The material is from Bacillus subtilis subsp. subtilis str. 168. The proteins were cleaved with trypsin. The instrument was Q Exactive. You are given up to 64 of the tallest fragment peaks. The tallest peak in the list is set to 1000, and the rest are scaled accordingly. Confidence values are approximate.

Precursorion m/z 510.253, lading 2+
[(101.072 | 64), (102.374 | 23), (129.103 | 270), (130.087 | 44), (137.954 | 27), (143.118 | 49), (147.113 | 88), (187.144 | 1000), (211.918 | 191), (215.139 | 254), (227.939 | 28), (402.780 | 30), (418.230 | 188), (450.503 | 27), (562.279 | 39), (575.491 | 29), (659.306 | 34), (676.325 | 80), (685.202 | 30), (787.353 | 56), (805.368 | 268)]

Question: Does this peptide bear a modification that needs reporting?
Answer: Negative.

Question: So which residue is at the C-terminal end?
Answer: Lysine [K].

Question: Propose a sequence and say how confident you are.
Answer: TLENGSPSSK
Probability correct: 0.99

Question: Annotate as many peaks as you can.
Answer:
147.113,y1 +K
418.230,y4 +PSS
562.279,y6 +GS
676.325,y7 +N
805.368,y8 +E
215.139,b2 +TL
129.103,y1-H2O
130.087,y1-NH3
659.306,y7-NH3
787.353,y8-H2O
187.144,a2

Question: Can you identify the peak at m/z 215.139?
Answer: That peak, m/z 215.139, is b2: the first 2 residues (TL), charge 1+.

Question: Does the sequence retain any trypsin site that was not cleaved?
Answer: The peptide contains none.

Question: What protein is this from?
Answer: Putative signal peptide peptidase SppA (sppA, O34525), residues 50 to 59.